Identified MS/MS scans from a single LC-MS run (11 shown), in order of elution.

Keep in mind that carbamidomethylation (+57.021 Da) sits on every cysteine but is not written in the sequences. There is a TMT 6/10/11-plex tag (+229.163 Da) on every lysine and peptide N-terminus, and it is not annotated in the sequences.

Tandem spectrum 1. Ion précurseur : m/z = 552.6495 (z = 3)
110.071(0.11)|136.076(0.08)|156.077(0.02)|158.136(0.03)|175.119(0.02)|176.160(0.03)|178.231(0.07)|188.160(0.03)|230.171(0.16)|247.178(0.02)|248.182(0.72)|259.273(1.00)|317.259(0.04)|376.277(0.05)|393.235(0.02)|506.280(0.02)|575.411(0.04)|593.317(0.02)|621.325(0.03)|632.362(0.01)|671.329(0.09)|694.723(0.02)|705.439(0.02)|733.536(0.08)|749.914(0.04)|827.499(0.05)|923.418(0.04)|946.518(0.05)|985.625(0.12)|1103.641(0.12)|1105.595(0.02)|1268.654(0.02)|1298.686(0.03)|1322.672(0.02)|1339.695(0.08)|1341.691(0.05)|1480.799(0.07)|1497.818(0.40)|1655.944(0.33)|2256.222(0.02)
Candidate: YYDHDKK
ID confidence: 0.90
Precursor mass error: -1.2 ppm
Observed mass: 1654.927 Da
Order not shown by the fragments: Y2-D3, H4-D5
Assignments:
immonium H: 110.071
immonium Y: 136.076
intact tag: 230.171
y1: 376.277
b1: 393.235
y6^2: 632.362
b3: 671.329
y2: 733.536
b5: 923.418
y4: 985.625
parent: 1655.944

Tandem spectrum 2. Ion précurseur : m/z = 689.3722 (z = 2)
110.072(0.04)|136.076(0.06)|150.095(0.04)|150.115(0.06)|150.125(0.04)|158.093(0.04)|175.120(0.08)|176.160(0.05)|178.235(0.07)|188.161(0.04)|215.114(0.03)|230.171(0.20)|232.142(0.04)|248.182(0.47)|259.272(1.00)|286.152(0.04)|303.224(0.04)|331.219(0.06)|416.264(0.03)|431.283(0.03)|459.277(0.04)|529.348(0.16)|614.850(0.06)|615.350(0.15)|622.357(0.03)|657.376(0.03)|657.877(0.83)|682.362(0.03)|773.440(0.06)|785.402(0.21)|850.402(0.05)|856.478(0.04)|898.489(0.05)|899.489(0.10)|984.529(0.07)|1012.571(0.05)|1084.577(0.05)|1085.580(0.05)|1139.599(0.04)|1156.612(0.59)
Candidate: TQM[Oxidation]QDIIAGR
ID confidence: 0.90
Precursor mass error: +1.0 ppm
Observed mass: 1376.730 Da
Order not shown by the fragments: M3-D5, I7-A8
Assignments:
y1-NH3: 158.093
y1: 175.120
y2-NH3: 215.114
intact tag: 230.171
y2: 232.142
y3-NH3: 286.152
a1: 303.224
b1: 331.219
y4: 416.264
a2: 431.283
b2: 459.277
y5: 529.348
parent-CH4SO^2: 657.376
b5-CH4SO: 785.402
b6-CH4SO: 898.489

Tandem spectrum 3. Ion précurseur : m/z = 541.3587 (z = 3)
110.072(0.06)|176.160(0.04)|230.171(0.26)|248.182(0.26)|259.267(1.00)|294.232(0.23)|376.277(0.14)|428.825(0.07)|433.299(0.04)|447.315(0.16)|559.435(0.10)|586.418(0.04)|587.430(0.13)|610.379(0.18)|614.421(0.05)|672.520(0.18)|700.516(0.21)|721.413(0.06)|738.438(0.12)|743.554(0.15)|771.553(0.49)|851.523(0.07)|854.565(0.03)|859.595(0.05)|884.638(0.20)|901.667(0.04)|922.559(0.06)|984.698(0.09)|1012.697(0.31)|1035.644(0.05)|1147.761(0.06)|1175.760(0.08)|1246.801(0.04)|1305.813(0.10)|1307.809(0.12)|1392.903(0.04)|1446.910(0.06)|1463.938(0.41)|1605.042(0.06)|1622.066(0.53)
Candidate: KIAIQYAK
ID confidence: 0.99
Precursor mass error: +0.4 ppm
Observed mass: 1621.054 Da
Order not shown by the fragments: none
Assignments:
intact tag: 230.171
y1: 376.277
y2: 447.315
a1: 559.435
b1: 587.430
y3: 610.379
a2: 672.520
b2: 700.516
y4-NH3: 721.413
y4: 738.438
a3: 743.554
b3: 771.553
y5: 851.523
b4: 884.638
y6: 922.559
a5: 984.698
b5: 1012.697
y7: 1035.644
a6: 1147.761
b6: 1175.760
b7: 1246.801
parent: 1622.066

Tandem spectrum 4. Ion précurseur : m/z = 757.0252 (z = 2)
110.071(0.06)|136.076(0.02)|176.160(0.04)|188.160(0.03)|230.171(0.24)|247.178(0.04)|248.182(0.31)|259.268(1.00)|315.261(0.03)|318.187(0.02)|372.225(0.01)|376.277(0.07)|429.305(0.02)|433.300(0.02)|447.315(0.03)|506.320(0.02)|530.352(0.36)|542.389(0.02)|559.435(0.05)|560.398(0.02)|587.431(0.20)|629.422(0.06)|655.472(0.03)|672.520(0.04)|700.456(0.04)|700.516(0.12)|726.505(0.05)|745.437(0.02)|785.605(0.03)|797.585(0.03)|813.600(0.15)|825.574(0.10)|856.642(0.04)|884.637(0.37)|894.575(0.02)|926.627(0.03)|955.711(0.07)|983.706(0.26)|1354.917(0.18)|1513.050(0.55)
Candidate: KIIAVPGK
ID confidence: 0.99
Precursor mass error: -0.9 ppm
Observed mass: 1512.036 Da
Order not shown by the fragments: none
Assignments:
intact tag: 230.171
y1: 376.277
y2: 433.300
y3: 530.352
a1: 559.435
b1: 587.431
y4: 629.422
a2: 672.520
y5: 700.456
b2: 700.516
a3: 785.605
b3: 813.600
a4: 856.642
b4: 884.637
y7: 926.627
a5: 955.711
b5: 983.706
parent: 1513.050

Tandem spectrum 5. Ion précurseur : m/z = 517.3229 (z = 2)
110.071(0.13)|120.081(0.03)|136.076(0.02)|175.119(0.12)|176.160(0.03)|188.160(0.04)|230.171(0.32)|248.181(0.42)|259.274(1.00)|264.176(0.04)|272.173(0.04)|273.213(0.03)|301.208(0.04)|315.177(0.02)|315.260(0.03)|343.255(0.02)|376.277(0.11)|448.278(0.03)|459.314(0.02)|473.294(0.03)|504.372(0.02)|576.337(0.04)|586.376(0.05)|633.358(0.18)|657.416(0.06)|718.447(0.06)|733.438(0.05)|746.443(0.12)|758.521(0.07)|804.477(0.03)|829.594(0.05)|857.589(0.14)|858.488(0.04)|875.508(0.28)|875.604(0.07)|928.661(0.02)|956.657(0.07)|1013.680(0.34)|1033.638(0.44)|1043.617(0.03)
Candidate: AFQGLIR
ID confidence: 0.85
Competing matches: other, 0.15
Precursor mass error: +2.8 ppm
Observed mass: 1032.631 Da
Order not shown by the fragments: none
Assignments:
immonium F: 120.081
y1: 175.119
intact tag: 230.171
a1: 273.213
b1: 301.208
b2: 448.278
b3: 576.337
b4: 633.358
a5: 718.447
y6: 733.438
b5: 746.443
parent: 1033.638

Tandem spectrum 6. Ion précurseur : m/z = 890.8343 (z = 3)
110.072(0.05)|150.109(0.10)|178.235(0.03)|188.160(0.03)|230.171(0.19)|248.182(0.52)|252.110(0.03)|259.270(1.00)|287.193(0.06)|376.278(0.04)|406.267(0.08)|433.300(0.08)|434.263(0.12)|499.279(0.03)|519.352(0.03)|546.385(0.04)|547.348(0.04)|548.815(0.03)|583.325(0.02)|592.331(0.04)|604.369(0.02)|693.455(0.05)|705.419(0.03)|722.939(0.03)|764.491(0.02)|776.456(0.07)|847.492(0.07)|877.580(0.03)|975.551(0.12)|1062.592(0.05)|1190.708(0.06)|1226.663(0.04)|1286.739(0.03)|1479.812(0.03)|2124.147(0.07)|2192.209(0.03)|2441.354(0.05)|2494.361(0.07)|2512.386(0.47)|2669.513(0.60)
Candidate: GFIGTAAQHNPRPSELAFLGK at M+1
ID confidence: 0.90
Observed mass: 2669.481 Da (M+1 peak)
Order not shown by the fragments: H9-N10, P11-R12, P13-E15
Assignments:
immonium H: 110.072
intact tag: 230.171
b1: 287.193
y1: 376.278
a2: 406.267
y2: 433.300
b2: 434.263
a3: 519.352
y3: 546.385
b3: 547.348
b4: 604.369
y4: 693.455
b5: 705.419
y5: 764.491
b6: 776.456
b7: 847.492
y6: 877.580
b8: 975.551
y9: 1190.708
b10: 1226.663
b12: 1479.812
b18: 2124.147
parent: 2669.513

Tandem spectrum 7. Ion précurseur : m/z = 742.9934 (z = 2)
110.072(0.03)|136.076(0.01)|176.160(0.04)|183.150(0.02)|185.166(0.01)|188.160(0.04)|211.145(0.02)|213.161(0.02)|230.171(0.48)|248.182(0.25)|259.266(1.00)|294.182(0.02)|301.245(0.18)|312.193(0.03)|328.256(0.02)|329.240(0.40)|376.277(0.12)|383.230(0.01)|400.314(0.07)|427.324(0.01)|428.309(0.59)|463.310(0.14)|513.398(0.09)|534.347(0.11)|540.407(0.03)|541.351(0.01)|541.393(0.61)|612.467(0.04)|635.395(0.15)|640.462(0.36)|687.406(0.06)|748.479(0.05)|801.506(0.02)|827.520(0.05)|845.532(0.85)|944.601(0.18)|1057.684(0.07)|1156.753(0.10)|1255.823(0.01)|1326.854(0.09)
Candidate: VVIVPLTASK
ID confidence: 0.99
Precursor mass error: -1.4 ppm
Observed mass: 1483.972 Da
Order not shown by the fragments: none
Assignments:
internal PL-CO: 183.150
internal VI-CO: 185.166
internal PL: 211.145
internal VI: 213.161
intact tag: 230.171
internal PLT-H2O: 294.182
a1: 301.245
internal PLT: 312.193
b1: 329.240
y1: 376.277
internal PLTA: 383.230
a2: 400.314
b2: 428.309
y2: 463.310
a3: 513.398
y3: 534.347
b3: 541.393
a4: 612.467
y4: 635.395
b4: 640.462
y5: 748.479
y6-H2O: 827.520
y6: 845.532
y7: 944.601
y8: 1057.684
y9: 1156.753

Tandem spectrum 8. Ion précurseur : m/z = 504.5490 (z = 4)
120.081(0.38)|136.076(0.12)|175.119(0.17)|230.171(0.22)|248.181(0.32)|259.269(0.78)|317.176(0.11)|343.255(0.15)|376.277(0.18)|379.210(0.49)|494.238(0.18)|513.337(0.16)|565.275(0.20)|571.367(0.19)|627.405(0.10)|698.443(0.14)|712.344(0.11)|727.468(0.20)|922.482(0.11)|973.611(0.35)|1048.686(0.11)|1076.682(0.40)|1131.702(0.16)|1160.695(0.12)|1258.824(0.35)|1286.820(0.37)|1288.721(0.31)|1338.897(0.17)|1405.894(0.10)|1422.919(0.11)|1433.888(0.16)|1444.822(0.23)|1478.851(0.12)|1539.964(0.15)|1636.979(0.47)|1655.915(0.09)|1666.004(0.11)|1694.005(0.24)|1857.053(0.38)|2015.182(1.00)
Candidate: LIDRPIRPLFADGFR
ID confidence: 0.99
Precursor mass error: -0.5 ppm
Observed mass: 2014.167 Da
Order not shown by the fragments: I2-D3, P5-R7, P8-L9
Assignments:
immonium F: 120.081
y1: 175.119
intact tag: 230.171
b1: 343.255
y3: 379.210
y4: 494.238
y5: 565.275
b3: 571.367
y6: 712.344
b4: 727.468
y8: 922.482
b7-NH3: 1076.682
b9-NH3: 1286.820
y11: 1288.721
b10-NH3: 1433.888
y12: 1444.822
b12: 1636.979
y14-NH3: 1655.915
a13: 1666.004
b13: 1694.005
parent: 2015.182

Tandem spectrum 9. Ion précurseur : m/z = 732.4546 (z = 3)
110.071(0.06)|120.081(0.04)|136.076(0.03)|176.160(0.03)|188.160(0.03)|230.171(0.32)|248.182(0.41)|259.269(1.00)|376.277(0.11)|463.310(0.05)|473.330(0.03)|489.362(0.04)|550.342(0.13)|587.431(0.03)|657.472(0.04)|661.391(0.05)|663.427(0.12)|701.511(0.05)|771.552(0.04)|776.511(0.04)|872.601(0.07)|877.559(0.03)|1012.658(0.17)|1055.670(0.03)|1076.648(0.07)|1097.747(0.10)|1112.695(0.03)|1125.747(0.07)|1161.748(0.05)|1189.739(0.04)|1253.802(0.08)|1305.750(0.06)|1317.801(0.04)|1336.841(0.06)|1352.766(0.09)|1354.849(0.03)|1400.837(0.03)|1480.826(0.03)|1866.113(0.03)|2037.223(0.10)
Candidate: KALTM[Oxidation]GIQTILSSK at M+1
ID confidence: 0.90
Observed mass: 2194.342 Da (M+1 peak)
Order not shown by the fragments: A2-L3, M5-G6
Assignments:
intact tag: 230.171
y1: 376.277
y2: 463.310
y3: 550.342
b1: 587.431
y4: 663.427
b3: 771.552
y5: 776.511
b4: 872.601
y6: 877.559
b6-CH4SO: 1012.658
b6: 1076.648
b7-CH4SO: 1125.747
a7: 1161.748
b7: 1189.739
b8-CH4SO: 1253.802
b8: 1317.801
b9-CH4SO: 1354.849
b9-H2O: 1400.837

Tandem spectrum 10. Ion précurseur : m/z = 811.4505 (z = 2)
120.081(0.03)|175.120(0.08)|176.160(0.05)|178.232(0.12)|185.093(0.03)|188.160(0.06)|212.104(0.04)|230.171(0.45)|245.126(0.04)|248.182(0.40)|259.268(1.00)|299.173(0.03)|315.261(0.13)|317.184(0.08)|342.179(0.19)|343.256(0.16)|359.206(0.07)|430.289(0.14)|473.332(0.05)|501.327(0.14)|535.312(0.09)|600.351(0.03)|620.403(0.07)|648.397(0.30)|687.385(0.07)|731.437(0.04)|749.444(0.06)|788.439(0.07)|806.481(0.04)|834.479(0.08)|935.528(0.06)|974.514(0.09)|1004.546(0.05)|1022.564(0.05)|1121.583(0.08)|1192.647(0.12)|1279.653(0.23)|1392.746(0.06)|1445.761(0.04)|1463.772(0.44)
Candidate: LSAFWTSLGAPSR
ID confidence: 0.99
Precursor mass error: +2.3 ppm
Observed mass: 1620.886 Da
Order not shown by the fragments: L8-A10, P11-S12
Assignments:
immonium F: 120.081
y1: 175.120
internal PS: 185.093
intact tag: 230.171
y2-NH3: 245.126
a1: 315.261
y3-NH3: 342.179
b1: 343.256
y3: 359.206
b2: 430.289
a3: 473.332
b3: 501.327
y6: 600.351
a4: 620.403
b4: 648.397
y7: 687.385
y8: 788.439
a5: 806.481
b5: 834.479
b6: 935.528
y9: 974.514
b7-H2O: 1004.546
b7: 1022.564
y10: 1121.583
y12: 1279.653

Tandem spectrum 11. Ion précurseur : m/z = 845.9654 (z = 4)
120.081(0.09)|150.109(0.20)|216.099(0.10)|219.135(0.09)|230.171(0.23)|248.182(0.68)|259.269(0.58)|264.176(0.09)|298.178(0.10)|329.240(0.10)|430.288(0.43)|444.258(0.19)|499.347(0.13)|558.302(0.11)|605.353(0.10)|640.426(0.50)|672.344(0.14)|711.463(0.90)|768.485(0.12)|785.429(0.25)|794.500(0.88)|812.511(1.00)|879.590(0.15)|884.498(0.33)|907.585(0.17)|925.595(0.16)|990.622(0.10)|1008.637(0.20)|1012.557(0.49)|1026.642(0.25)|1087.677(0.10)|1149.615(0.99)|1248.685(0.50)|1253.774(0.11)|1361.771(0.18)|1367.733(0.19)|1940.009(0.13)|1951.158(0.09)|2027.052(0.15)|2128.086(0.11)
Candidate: VTPLATITNLTSGGFSTEIVHQVLNNPTAR
ID confidence: 0.99
Precursor mass error: +0.7 ppm
Observed mass: 3379.832 Da
Order not shown by the fragments: P3-L4, N9-L10, G13-E18, P27-R30
Assignments:
immonium F: 120.081
internal TN: 216.099
intact tag: 230.171
b1: 329.240
b2: 430.288
y4: 444.258
a3: 499.347
y5: 558.302
b4: 640.426
y6: 672.344
b5: 711.463
y7: 785.429
b6-H2O: 794.500
b6: 812.511
y8: 884.498
b7-H2O: 907.585
b7: 925.595
b8-H2O: 1008.637
y9: 1012.557
b8: 1026.642
y10: 1149.615
y11: 1248.685
b10: 1253.774
y12: 1361.771
y18: 1940.009
y19: 2027.052
y20: 2128.086

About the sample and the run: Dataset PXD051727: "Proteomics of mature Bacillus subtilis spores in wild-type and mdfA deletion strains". The specimen is from Bacillus subtilis PY79. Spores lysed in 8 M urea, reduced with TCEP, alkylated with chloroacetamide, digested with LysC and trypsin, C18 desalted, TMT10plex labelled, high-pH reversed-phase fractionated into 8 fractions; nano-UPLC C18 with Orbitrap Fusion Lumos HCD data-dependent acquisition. Sample conditions: strain: PY79; material: mature spores; extract: high pH reversed-phase peptide fraction; fraction: 8. Digestion: trypsin.